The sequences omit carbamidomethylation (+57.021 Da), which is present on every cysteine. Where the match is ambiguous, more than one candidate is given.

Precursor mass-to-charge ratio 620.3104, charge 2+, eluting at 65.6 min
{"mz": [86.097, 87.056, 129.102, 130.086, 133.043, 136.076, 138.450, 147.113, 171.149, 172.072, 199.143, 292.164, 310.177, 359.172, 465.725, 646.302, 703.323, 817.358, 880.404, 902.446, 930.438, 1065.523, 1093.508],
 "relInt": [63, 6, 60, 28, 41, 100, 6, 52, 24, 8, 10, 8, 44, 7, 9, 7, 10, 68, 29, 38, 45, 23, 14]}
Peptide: RMESAAGNLYK
Match probability: 99%
Close rivals: none
Mods: none; Formula: C52H86N16O17S; Monoisotopic mass: 1238.6078 Da; Precursor error: -1.2 ppm; Cleavages seen: 5 of 10; Protein match: Probable pyruvate dehydrogenase E1 component subunit alpha, mitochondrial (pdha-1, P52899); Position in protein: 67-77; Species: Caenorhabditis elegans; Stretches of unproven order: R1-A6
Explained peaks:
86.097  immonium L/I
87.056  immonium N
129.102  y1-H2O
130.086  y1-NH3
136.076  immonium Y
147.113  y1
172.072  internal GN
292.164  y2-H2O
310.177  y2
465.725  b9++
646.302  b6
703.323  b7
817.358  b8
902.446  a9
930.438  b9
1065.523  y10-H2O
1093.508  b10

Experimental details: Source species: Caenorhabditis elegans. Cleaved with trypsin. Acquisition: HCD on Q Exactive HF.